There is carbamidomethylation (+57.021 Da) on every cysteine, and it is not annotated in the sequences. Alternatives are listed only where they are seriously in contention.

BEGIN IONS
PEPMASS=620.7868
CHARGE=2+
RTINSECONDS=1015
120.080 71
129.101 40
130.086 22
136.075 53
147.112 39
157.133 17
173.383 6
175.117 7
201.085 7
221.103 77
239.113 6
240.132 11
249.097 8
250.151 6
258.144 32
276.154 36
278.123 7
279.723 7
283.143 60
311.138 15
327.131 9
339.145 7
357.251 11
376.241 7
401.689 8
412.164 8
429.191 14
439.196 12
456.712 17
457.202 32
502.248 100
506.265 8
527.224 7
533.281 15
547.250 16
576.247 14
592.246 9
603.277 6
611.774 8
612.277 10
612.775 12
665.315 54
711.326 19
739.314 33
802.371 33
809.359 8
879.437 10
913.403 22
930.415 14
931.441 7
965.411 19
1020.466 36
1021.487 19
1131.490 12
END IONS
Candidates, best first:
  FYQHYPEEK: very strong
Modified residues: none
Formula: C59H77N13O17
Monoisotopic mass: 1239.5560 Da
Error: +2.4 ppm
Share of listed intensity explained: 69%
Bonds covered: 7 of 8
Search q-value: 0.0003
Protein match: AP complex mu/sigma subunit domain-containing protein (aps-3, Q8T874)
Position in protein: 19-27
Taxon: Caenorhabditis elegans
Neutral mass: 1239.559 Da
Order not fixed by the main ion series: P6-E7
Explained peaks: 147.11 = y(1) | 276.15 = y(2) | 502.25 = y(4) | 665.32 = y(5) | 802.37 = y(6) | 401.69 = y(6)^2+ | 547.25 = y(8)^2+ | 311.14 = b(2) | 439.20 = b(3) | 576.25 = b(4) | 739.31 = b(5) | 965.41 = b(7) | 129.10 = y(1)-H2O | 130.09 = y(1)-NH3 | 258.14 = y(2)-H2O | 913.40 = y(7)-NH3 | 456.71 = y(7)-H2O^2+ | 457.20 = y(7)-NH3^2+ | 283.14 = a(2) | 711.33 = a(5) | 611.77 = precursor-H2O^2+ | 612.28 = precursor-NH3^2+ | 527.22 = internal HYPE | 592.25 = internal YQHY | 120.08 = F immonium | 136.08 = Y immonium | 612.78 = precursor-NH3^2+ isotope

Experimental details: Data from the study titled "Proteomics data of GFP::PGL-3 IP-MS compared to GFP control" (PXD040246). Derived from Caenorhabditis elegans. Sample conditions: material: embryos; treatment: heat stress (26 °C); extract: GFP-Trap immunoprecipitation. enzyme=trypsin. Instrument: Orbitrap Exploris 480; fragmentation: HCD.